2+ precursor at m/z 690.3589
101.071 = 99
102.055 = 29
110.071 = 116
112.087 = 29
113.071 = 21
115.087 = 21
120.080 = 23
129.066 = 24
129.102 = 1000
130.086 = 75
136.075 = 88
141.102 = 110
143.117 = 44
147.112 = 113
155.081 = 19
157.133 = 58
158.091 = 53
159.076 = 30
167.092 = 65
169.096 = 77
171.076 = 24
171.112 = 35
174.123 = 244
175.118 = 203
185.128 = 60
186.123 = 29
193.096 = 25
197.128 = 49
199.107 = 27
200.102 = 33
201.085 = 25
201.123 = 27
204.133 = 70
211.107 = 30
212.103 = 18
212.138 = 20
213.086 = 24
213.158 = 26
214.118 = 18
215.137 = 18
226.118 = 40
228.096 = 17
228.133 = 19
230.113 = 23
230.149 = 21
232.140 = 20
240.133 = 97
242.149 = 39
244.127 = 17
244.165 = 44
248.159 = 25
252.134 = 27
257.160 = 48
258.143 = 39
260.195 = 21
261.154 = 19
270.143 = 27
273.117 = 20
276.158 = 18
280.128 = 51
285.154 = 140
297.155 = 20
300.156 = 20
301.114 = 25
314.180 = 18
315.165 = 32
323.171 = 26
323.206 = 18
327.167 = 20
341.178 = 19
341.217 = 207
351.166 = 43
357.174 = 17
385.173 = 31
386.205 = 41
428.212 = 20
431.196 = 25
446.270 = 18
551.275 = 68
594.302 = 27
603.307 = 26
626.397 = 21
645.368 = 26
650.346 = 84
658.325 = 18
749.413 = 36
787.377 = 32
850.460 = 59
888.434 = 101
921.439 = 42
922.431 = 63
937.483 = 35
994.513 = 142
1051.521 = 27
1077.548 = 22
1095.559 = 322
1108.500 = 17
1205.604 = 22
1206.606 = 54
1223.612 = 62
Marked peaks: 101.071 = Q immonium, 112.087 = R-NH3 immonium, 129.102 = a1, 158.091 = y1-NH3, 159.076 = int(TG), 175.118 = y1, 201.123 = int(TV), 212.103 = int(QT-H2O), 230.113 = int(QT), 257.160 = a2, 285.154 = b2, 386.205 = b3, 551.275 = y5, 603.307 = y12-H2O++, 650.346 = y6, 749.413 = y7, 850.460 = y8, 937.483 = y9, 994.513 = y10, 1077.548 = y11-H2O, 1095.559 = y11, 1205.604 = b12, 1223.612 = y12
Possible sequences:
- [Carbamidomethyl]-VQTGSTVVSTSTR: 85%
Modifications: carbamidomethylation on the N-terminus
Molecular formula: C55H98N18O23
Intensity explained: 45%

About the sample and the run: Enzyme used for proteolysis: trypsin. Peptides were fragmented with HCD and the spectra were recorded on Q Exactive HF.